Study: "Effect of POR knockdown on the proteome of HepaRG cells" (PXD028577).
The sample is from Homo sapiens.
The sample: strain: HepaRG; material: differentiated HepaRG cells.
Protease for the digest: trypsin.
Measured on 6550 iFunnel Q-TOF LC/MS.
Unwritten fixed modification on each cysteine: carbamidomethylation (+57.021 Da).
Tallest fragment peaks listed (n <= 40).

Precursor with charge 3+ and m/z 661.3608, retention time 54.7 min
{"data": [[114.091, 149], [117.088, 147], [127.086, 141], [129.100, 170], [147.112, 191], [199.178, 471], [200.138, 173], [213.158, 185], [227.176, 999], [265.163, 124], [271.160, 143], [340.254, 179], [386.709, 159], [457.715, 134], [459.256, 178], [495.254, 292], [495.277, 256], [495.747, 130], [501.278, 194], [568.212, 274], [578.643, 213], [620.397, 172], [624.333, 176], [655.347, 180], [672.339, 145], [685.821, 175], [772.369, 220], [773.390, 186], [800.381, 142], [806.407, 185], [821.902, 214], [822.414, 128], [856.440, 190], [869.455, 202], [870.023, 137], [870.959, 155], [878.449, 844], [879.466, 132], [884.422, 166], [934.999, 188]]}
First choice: not identified
Neutral mass: 1981.061 Da